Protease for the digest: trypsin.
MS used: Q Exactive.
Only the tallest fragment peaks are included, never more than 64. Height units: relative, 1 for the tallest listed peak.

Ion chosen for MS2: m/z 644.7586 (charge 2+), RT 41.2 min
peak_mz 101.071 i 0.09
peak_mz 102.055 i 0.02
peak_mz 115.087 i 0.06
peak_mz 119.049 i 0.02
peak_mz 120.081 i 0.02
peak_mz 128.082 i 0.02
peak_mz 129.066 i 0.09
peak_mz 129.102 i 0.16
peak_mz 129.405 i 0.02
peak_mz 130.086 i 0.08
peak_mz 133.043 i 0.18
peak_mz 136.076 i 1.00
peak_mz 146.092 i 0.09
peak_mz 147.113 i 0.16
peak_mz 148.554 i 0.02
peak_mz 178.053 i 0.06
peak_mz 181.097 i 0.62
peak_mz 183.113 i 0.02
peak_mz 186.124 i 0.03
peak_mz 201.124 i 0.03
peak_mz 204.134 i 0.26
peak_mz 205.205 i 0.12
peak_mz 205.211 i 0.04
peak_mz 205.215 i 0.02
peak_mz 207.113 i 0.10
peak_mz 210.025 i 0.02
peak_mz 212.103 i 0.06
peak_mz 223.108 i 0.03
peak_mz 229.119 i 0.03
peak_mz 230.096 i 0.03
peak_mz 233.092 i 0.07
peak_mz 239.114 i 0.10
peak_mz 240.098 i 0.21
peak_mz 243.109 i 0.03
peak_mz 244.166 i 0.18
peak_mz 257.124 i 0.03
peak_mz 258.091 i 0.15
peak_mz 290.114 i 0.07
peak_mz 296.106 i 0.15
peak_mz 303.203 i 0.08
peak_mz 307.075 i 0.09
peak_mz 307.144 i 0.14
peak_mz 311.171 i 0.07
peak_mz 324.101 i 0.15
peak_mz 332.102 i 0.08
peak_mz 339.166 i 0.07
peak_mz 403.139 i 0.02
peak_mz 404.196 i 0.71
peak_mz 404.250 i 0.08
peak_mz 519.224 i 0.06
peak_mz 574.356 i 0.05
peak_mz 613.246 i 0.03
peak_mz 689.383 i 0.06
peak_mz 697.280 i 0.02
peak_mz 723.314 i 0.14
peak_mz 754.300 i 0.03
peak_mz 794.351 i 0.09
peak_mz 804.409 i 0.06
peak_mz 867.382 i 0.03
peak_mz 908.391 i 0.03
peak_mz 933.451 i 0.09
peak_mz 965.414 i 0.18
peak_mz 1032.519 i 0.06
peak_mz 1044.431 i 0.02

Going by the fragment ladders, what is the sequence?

A precursor at m/z 644.7586 with charge 2+ means a neutral mass of 1287.503 Da.

In the y series, reading runs from the C-terminus and begins at water plus a proton (19.018):
y1 147.113: +128.095 = K
y2 307.144: +160.031 = C(+57.02)
y3 404.196: +97.052 = P
y4 519.224: +115.028 = D
y6 723.314: +204.090 = possibly F + G (order not shown)
y7 794.351: +71.037 = A
y8 908.391: +114.040 = N
y9 965.414: +57.023 = G
From the last y ion up to MH+: 323.10 = possibly C(+57.02) + Y (order not shown)

These steps get as far as (323.10 Da)GNA(204.090 Da)DPC[+57.0215]K, leaving the gaps open.

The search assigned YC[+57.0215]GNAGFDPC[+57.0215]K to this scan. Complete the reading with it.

YC[+57.0215] weighs 323.094, for the gap of 323.10.
GF weighs 204.090, for the gap of 204.090.
Peptide mass: 1287.501 Da (calculated).

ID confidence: 99%
Peak identities: 136.076 [imm(Y)]; 404.196 [y3]; 133.043 [imm(C(cam))]; 965.414 [y9]; 147.113 [y1]; 129.102 [y1-H2O]; 258.091 [int(PC[+57.0215])]; 324.101 [b2]; 296.106 [a2]; 307.144 [y2]; 723.314 [y6]; 794.351 [y7]; 129.066 [int(AG)]; 101.071 [int(AG-CO)]; 332.102 [int(C[+57.0215]GN)]; 130.086 [y1-NH3]; 290.114 [y2-NH3]; 519.224 [y4]; 230.096 [int(PC[+57.0215]-CO)]; 908.391 [y8]; 243.109 [int(GNA)]; 120.081 [imm(F)]; 403.139 [int(C[+57.0215]GNA)]